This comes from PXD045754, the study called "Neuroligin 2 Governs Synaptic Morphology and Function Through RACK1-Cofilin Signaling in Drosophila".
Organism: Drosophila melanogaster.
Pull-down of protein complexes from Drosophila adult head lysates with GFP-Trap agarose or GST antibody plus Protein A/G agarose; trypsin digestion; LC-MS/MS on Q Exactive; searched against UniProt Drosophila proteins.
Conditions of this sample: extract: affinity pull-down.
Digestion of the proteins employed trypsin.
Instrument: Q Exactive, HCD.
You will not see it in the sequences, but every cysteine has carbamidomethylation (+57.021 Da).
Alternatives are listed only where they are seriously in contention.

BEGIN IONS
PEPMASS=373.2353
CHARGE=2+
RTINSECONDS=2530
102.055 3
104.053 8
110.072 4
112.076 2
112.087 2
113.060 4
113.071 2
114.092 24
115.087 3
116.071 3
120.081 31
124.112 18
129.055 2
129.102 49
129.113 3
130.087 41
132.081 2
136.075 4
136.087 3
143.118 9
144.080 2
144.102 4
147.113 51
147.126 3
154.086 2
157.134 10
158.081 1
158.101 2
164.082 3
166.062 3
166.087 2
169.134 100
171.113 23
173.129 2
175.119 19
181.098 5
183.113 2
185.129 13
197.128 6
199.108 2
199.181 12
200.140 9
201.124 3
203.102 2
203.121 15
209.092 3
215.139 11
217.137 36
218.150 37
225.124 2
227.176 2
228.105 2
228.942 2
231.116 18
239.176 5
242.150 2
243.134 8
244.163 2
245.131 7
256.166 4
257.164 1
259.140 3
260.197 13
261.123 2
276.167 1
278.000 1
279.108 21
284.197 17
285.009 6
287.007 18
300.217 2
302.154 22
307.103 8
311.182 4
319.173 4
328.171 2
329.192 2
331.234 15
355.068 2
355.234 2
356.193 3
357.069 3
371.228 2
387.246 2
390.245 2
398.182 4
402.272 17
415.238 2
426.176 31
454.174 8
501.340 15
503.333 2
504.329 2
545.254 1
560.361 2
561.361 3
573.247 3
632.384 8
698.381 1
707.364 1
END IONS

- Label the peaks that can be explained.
  147.113 y1 +K | 260.197 y2 +L | 331.234 y3 +A | 501.340 y5 +GL | 632.384 y6 +M | 245.131 b2 +LM | 302.154 b3 +G | 415.238 b4 +L | 129.102 y1-H2O | 130.087 y1-NH3 | 217.137 a2 | 242.150 int GLA | 355.234 int GLAL | 104.053 immonium M

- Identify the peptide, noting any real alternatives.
  LMGLALK (confidence 0.98)

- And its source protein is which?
  DNA repair protein RAD51 homolog 3 (spn-D, Q8SZ30), residues 115 to 121.

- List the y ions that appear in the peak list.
  y1, y2, y3, y5 and y6.